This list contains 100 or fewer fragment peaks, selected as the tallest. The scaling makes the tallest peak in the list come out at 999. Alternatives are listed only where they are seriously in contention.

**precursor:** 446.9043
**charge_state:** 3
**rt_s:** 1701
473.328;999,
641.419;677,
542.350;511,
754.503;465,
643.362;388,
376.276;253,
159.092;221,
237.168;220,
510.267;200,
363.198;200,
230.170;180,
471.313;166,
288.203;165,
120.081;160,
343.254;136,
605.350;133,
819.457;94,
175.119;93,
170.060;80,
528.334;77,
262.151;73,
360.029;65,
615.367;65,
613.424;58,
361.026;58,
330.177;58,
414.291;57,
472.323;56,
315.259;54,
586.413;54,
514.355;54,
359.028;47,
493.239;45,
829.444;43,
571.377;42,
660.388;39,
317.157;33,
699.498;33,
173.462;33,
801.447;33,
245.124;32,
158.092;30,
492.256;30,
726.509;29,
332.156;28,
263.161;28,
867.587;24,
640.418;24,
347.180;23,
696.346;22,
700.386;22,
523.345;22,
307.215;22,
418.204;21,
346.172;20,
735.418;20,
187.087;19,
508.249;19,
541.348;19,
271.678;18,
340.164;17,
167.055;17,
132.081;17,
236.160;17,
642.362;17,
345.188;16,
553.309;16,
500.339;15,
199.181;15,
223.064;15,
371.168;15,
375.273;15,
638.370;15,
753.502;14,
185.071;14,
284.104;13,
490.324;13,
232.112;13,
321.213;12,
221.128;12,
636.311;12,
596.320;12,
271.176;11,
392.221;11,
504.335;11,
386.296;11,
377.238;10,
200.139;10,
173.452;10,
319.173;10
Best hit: (+229.16)-LAGGDWFTSR (confidence 99%)
Monoisotopic mass: 1337.6931 Da | Bond coverage: 9 of 9 | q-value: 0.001 | From protein: Serine/threonine-protein phosphatase 2A 65 kDa regulatory subunit A alpha isoform (PPP2R1A, P30153) | Residues: 135-144 | Species: Homo sapiens | Order not fixed by the main ion series: none
Peak labels: 120.081 is imm. F, 158.092 is y1-NH3, 159.092 is imm. W, 175.119 is y1, 230.170 is cleaved tag, 245.124 is y2-NH3, 262.151 is y2, 315.259 is a1, 340.164 is y5-NH3(2+), 343.254 is b1, 345.188 is y3-H2O, 346.172 is y3-NH3, 363.198 is y3, 386.296 is a2, 414.291 is b2, 471.313 is b3, 492.256 is y4-H2O, 493.239 is y4-NH3, 500.339 is a4, 510.267 is y4, 528.334 is b4, 615.367 is a5, 643.362 is b5, 696.346 is y5, 801.447 is a6, 829.444 is b6

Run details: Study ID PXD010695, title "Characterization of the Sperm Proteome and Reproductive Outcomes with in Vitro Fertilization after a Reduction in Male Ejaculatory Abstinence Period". Organism(s): Homo sapiens. Conditions of this sample: material: sperm from semen; clinical group: normal. The digest was prepared with trypsin. The instrument was Orbitrap Fusion, and the fragmentation method was HCD.